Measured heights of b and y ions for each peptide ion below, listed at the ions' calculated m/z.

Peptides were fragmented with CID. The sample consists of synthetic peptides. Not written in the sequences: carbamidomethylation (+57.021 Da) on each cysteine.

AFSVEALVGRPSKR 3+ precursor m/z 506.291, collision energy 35
[152.111]=1 y2++ / [175.119]=1 y1 / [219.113]=8 b2 / [244.153]=1 y4++ / [303.214]=1 y2 /
[306.145]=2 b3 / [322.204]=1 y5++ / [350.714]=4 y6++ / [390.246]=1 y3 / [400.248]=4 y7++ /
[405.213]=1 b4 / [456.791]=3 y8++ / [487.299]=13 y4 / [492.309]=9 y9++ / [515.788]=1 b10++ /
[534.256]=1 b5 / [556.830]=21 y10++ / [564.314]=1 b11++ / [605.293]=1 b6 / [606.365]=14 y11++ /
[607.830]=2 b12++ / [643.400]=1 y5 / [649.881]=100 y12++ / [671.878]=1 b13++ / [700.421]=1 y6 /
[718.377]=1 b7 / [723.415]=2 y13++ / [799.490]=1 y7 / [817.445]=1 b8 / [874.467]=1 b9 /
[912.574]=1 y8 / [1030.568]=1 b10 / [1127.621]=1 b11 / [1211.722]=1 y11

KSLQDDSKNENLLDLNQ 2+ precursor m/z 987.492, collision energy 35
[329.218]=2 b3 / [374.203]=8 y3 / [457.277]=7 b4 / [489.230]=8 y4 / [508.754]=1 b9++ /
[572.304]=25 b5 / [573.275]=6 b10++ / [602.314]=9 y5 / [630.297]=4 b11++ / [644.331]=1 y11++ /
[687.331]=65 b6 / [715.398]=5 y6 / [743.381]=26 b13++ / [759.358]=1 y13++ / [774.363]=16 b7 /
[800.894]=100 b14++ / [823.387]=3 y14++ / [829.441]=8 y7 / [857.436]=41 b15++ / [879.929]=6 y15++ /
[902.458]=30 b8 / [914.458]=83 b16++ / [923.445]=19 y16++ / [958.484]=3 y8 / [1016.501]=6 b9 /
[1072.527]=7 y9 / [1145.543]=31 b10 / [1200.622]=7 y10 / [1259.586]=21 b11 / [1287.654]=53 y11 /
[1372.670]=44 b12 / [1402.681]=26 y12 / [1485.754]=58 b13 / [1517.708]=10 y13 / [1600.781]=42 b14 /
[1645.766]=2 y14 / [1713.865]=17 b15 / [1758.850]=1 y15 / [1827.908]=2 b16 / [1845.882]=2 y16

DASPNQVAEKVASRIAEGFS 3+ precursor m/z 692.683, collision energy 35
[253.118]=3 y2 / [274.103]=5 b3 / [310.140]=5 y3 / [371.156]=1 b4 / [390.206]=1 y7++ /
[439.182]=12 y4 / [469.241]=2 y9++ / [485.199]=3 b5 / [510.219]=5 y5 / [518.775]=3 y10++ /
[520.754]=2 b10++ / [570.288]=8 b11++ / [582.822]=6 y11++ / [605.807]=9 b12++ / [613.258]=4 b6 /
[623.304]=6 y6 / [647.344]=5 y12++ / [682.862]=5 y13++ / [712.326]=2 b7 / [727.373]=9 b14++ /
[732.396]=1 y14++ / [779.405]=3 y7 / [783.363]=2 b8 / [783.915]=14 b15++ / [796.426]=3 y15++ /
[819.434]=75 b16++ / [853.447]=3 y16++ / [866.437]=11 y8 / [883.955]=44 b17++ / [901.973]=73 y17++ /
[912.406]=100 b9 / [912.466]=100 b18++ / [937.474]=8 y9 / [945.489]=48 y18++ / [981.008]=2 y19++ /
[986.000]=48 b19++ / [1036.542]=2 y10 / [1040.501]=1 b10 / [1139.569]=1 b11 / [1164.637]=1 y11 /
[1210.606]=1 b12 / [1297.638]=1 b13 / [1364.717]=1 y13

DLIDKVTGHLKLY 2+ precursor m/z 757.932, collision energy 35
[229.118]=4 b2 / [295.165]=3 y2 / [342.202]=4 b3 / [393.224]=1 b7++ / [416.240]=1 y7++ /
[423.260]=9 y3 / [457.229]=5 b4 / [465.774]=1 y8++ / [490.264]=6 b9++ / [529.821]=5 y9++ /
[536.344]=6 y4 / [546.806]=9 b10++ / [585.324]=3 b5 / [587.335]=5 y10++ / [610.854]=54 b11++ /
[643.877]=9 y11++ / [667.396]=100 b12++ / [673.403]=5 y5 / [684.393]=13 b6 / [700.419]=25 y12++ /
[730.425]=13 y6 / [785.440]=7 b7 / [831.472]=17 y7 / [842.462]=3 b8 / [930.541]=13 y8 /
[979.521]=15 b9 / [1058.636]=9 y9 / [1092.605]=23 b10 / [1173.663]=10 y10 / [1220.700]=5 b11 /
[1286.747]=2 y11 / [1333.784]=1 b12

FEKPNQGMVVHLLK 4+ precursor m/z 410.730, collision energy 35
[147.113]=2 y1 / [170.785]=1 y4+++ / [187.144]=1 y3++ / [203.110]=1 b3++ / [203.808]=1 y5+++ /
[255.674]=7 y4++ / [260.197]=3 y2 / [277.118]=13 b2 / [280.511]=1 y7+++ / [299.518]=1 y8+++ /
[305.208]=4 y5++ / [308.658]=6 b5++ / [342.204]=2 y9+++ / [354.742]=10 y6++ / [372.687]=3 b6++ /
[373.281]=11 y3 / [380.218]=1 y10+++ / [401.198]=4 b7++ / [405.213]=2 b3 / [420.262]=4 y7++ /
[423.213]=7 b11+++ / [448.773]=37 y8++ / [455.267]=100 y12+++ / [460.908]=8 b12+++ / [466.718]=4 b8++ /
[498.282]=38 y13+++ / [498.603]=38 b13+++ / [502.266]=6 b4 / [510.340]=12 y4 / [512.802]=3 y9++ /
[516.253]=5 b9++ / [565.787]=1 b10++ / [569.824]=1 y10++ / [609.408]=15 y5 / [616.309]=2 b5 /
[618.350]=21 y11++ / [634.316]=4 b11++ / [690.858]=3 b12++ / [708.477]=10 y6 / [744.367]=1 b6 /
[747.400]=1 b13++ / [801.389]=1 b7 / [839.517]=1 y7 / [896.539]=1 y8 / [932.429]=1 b8 /
[1024.597]=1 y9 / [1031.498]=1 b9

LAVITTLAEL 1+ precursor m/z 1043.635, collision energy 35
[397.281]=2 b4 / [445.266]=1 y4 / [498.329]=5 b5 / [546.313]=2 y5 / [599.376]=17 b6 /
[647.361]=6 y6 / [712.460]=33 b7 / [760.445]=5 y7 / [783.497]=40 b8 / [859.513]=3 y8 /
[912.540]=100 b9 / [930.551]=1 y9

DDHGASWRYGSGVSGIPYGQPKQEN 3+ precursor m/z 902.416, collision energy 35
[262.103]=1 y2 / [292.109]=1 b6++ / [308.158]=1 y5++ / [368.120]=2 b3 / [372.188]=1 y6++ /
[385.149]=1 b7++ / [390.162]=1 y3 / [425.142]=2 b4 / [463.199]=1 b8++ / [482.230]=1 y8++ /
[496.179]=3 b5 / [518.257]=1 y4 / [530.757]=9 y9++ / [573.242]=1 b10++ / [583.211]=1 b6 /
[587.299]=1 y10++ / [615.310]=18 y5 / [645.268]=4 b12++ / [659.325]=1 y12++ / [694.803]=11 b13++ /
[708.859]=7 y13++ / [737.370]=1 y14++ / [738.319]=8 b14++ / [743.368]=2 y6 / [766.829]=26 b15++ /
[769.290]=2 b7 / [800.390]=13 y7 / [809.397]=33 y16++ / [823.371]=100 b16++ / [871.898]=3 b17++ /
[890.929]=6 y17++

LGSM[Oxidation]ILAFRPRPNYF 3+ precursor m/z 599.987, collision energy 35
[171.113]=1 b2 / [258.145]=1 b3 / [329.150]=1 y2 / [397.203]=1 y6++ / [405.180]=1 b4 /
[443.193]=1 y3 / [475.254]=2 y7++ / [503.281]=1 b9++ / [518.264]=2 b5 / [540.245]=1 y4 /
[548.788]=6 y8++ / [584.307]=12 y9++ / [629.858]=1 b11++ / [631.348]=1 b6 / [640.849]=21 y10++ /
[678.384]=1 b12++ / [697.391]=47 y11++ / [702.385]=1 b7 / [735.406]=2 b13++ / [770.908]=21 y12++ /
[793.399]=3 y6 / [816.938]=10 b14++ / [842.935]=100 y14++ / [849.454]=1 b8 / [949.500]=1 y7 /
[1005.555]=1 b9 / [1167.606]=1 y9

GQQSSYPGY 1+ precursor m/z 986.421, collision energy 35
[314.146]=2 b3 / [336.155]=7 y3 / [401.178]=5 b4 / [488.210]=7 b5 / [499.219]=12 y4 /
[586.251]=1 y5 / [651.273]=100 b6 / [673.283]=3 y6 / [748.326]=3 b7 / [801.341]=7 y7 /
[805.348]=20 b8 / [929.400]=1 y8

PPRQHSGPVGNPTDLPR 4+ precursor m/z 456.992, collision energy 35
[136.589]=1 y2++ / [175.119]=1 y1 / [176.111]=1 b3++ / [193.132]=1 y3++ / [195.113]=1 b2 /
[206.115]=1 b5+++ / [235.126]=1 b6+++ / [240.140]=1 b4++ / [250.645]=1 y4++ / [254.133]=1 b7+++ /
[272.172]=10 y2 / [286.484]=1 b8+++ / [301.169]=1 y5++ / [308.669]=12 b5++ / [319.507]=1 b9+++ /
[338.514]=2 b10+++ / [349.695]=48 y6++ / [351.214]=1 b3 / [352.185]=16 b6++ / [376.528]=17 b11+++ /
[380.696]=22 b7++ / [385.256]=13 y3 / [406.717]=2 y7++ / [408.879]=5 b12+++ / [429.222]=5 b8++ /
[435.227]=2 y8++ / [442.562]=100 b13+++ / [478.757]=18 b9++ / [479.272]=18 b4 / [480.904]=12 b14+++ /
[484.762]=1 y9++ / [492.251]=1 y14+++ / [500.283]=54 y4 / [507.267]=22 b10++ / [518.599]=1 b15+++ /
[533.288]=1 y10++ / [561.799]=1 y11++ / [564.289]=76 b11++ / [576.636]=1 y16+++ / [601.330]=4 y5 /
[605.315]=1 y12++ / [616.331]=5 b5 / [663.339]=3 b13++ / [698.383]=4 y6 / [703.363]=1 b6 /
[720.853]=2 b14++ / [760.385]=1 b7 / [777.395]=1 b15++ / [857.438]=1 b8 / [869.448]=1 y8 /
[956.506]=1 b9 / [1013.528]=1 b10 / [1065.569]=1 y10

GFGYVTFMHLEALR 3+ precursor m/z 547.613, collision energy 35
[175.119]=1 y1 / [180.124]=1 y3++ / [205.097]=5 b2 / [262.119]=4 b3 / [288.203]=1 y2 /
[301.187]=1 y5++ / [359.240]=1 y3 / [369.716]=2 y6++ / [425.182]=8 b4 / [435.237]=3 y7++ /
[488.283]=3 y4 / [508.771]=14 y8++ / [524.250]=12 b5 / [559.295]=30 y9++ / [577.279]=2 b10++ /
[601.367]=2 y5 / [608.829]=55 y10++ / [625.298]=3 b6 / [641.800]=3 b11++ / [677.318]=2 b12++ /
[690.361]=14 y11++ / [718.871]=100 y12++ / [733.860]=2 b13++ / [738.426]=2 y6 / [772.366]=2 b7 /
[869.466]=1 y7 / [903.407]=1 b8 / [1016.535]=1 y8 / [1040.466]=1 b9

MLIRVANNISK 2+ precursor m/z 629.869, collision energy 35
[234.145]=32 y2 / [245.132]=7 b2 / [288.161]=1 y5++ / [307.196]=1 b5++ / [323.680]=1 y6++ /
[347.229]=7 y3 / [358.216]=2 b3 / [373.214]=1 y7++ / [451.264]=1 y8++ / [456.758]=18 b8++ /
[461.272]=6 y4 / [507.806]=10 y9++ / [513.300]=8 b9++ / [514.317]=13 b4 / [556.816]=17 b10++ /
[564.348]=7 y10++ / [575.315]=12 y5 / [613.385]=17 b5 / [646.352]=8 y6 / [684.423]=22 b6 /
[745.420]=10 y7 / [798.465]=20 b7 / [901.521]=5 y8 / [912.508]=56 b8 / [1014.605]=7 y9 /
[1025.592]=100 b9 / [1112.625]=47 b10 / [1127.690]=1 y10

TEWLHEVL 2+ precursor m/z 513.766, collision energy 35
[231.098]=39 b2 / [231.170]=39 y2 / [249.140]=1 y4++ / [334.164]=1 b5++ / [360.213]=1 y3 /
[398.685]=15 b6++ / [398.721]=15 y6++ / [417.177]=9 b3 / [448.219]=89 b7++ / [463.243]=1 y7++ /
[497.272]=12 y4 / [530.261]=4 b4 / [610.356]=12 y5 / [667.320]=5 b5 / [796.362]=100 b6 /
[796.435]=100 y6 / [895.431]=93 b7 / [925.478]=1 y7

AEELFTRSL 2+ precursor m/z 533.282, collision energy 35
[201.087]=32 b2 / [219.134]=35 y2 / [312.179]=3 y5++ / [330.130]=28 b3 / [368.721]=1 y6++ /
[375.235]=26 y3 / [433.243]=11 y7++ / [443.214]=44 b4 / [467.735]=31 b8++ / [476.283]=66 y4 /
[497.764]=2 y8++ / [590.282]=31 b5 / [623.351]=100 y5 / [691.330]=12 b6 / [736.435]=33 y6 /
[847.431]=75 b7 / [865.478]=39 y7 / [934.463]=15 b8 / [994.520]=1 y8